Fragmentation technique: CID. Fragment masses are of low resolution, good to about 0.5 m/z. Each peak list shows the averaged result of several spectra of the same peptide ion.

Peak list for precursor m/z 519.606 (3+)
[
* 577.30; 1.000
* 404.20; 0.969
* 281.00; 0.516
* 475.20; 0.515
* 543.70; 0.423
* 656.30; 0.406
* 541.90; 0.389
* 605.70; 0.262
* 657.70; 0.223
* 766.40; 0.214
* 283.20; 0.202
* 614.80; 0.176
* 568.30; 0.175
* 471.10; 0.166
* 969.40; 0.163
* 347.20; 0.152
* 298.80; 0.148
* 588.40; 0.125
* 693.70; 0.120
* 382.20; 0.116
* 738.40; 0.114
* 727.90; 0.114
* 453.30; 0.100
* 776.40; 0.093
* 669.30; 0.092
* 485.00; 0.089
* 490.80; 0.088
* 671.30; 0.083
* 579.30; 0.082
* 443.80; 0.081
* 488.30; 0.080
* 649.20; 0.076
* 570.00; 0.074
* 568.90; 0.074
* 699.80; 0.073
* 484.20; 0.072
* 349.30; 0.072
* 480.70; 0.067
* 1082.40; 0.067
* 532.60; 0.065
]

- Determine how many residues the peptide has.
  17 residues.

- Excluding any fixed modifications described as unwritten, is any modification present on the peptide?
  The answer is no.

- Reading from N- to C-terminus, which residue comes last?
  Arginine (R).

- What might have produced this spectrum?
    GTAVAAAELGQLAGGDR, secure

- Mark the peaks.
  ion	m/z
y3	347.20
b5-H2O	382.20
y4	404.20
y9^2	443.80
b6-H2O	453.30
b6	471.10
y5	475.20
b12^2	541.90
y11^2	543.70
b13-H2O^2	568.30
b13^2	577.30
y12^2	579.30
y6	588.40
b14^2 or y13-H2O^2	605.70
y13^2	614.80
b8	671.30
y15^2	699.80
b9-H2O	766.40
b11	969.40
b12	1082.40

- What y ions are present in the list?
  y3, y4, y5, y6, y9, y11, y12, y13 and y15.

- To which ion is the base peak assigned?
  For m/z 577.30, the assignment is b13^2: the first 13 residues (GTAVAAAELGQLA), charge 2+.